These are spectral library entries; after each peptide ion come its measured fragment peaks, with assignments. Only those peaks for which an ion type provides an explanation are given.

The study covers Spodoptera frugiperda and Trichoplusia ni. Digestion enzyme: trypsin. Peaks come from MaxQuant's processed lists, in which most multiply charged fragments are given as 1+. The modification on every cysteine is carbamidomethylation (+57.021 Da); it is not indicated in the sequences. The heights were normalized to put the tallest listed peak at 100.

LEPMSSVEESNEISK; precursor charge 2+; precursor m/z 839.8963
129.102 (rel. 29) (y1-H2O)
130.086 (rel. 9) (y1-NH3)
147.113 (rel. 23) (y1)
201.106 (rel. 76) (int PM-CO)
215.139 (rel. 38) (a2)
216.134 (rel. 20) (y2-H2O)
217.082 (rel. 9) (int ES)
229.100 (rel. 44) (int PM)
234.145 (rel. 100) (y2)
243.134 (rel. 25) (b2)
298.121 (rel. 8) (int PMS-H2O)
316.132 (rel. 30) (int PMS)
347.228 (rel. 10) (y3)
403.163 (rel. 11) (int PMSS)
590.314 (rel. 7) (y5)
677.347 (rel. 20) (y6)
806.389 (rel. 19) (y7)
917.419 (rel. 8) (y8-H2O)
935.430 (rel. 39) (y8)
1034.497 (rel. 18) (y9)
1121.530 (rel. 23) (y10)
1208.563 (rel. 66) (y11)
1339.605 (rel. 20) (y12)
1418.644 (rel. 9) (y13-H2O)
1436.655 (rel. 35) (y13)
Conf.: 0.99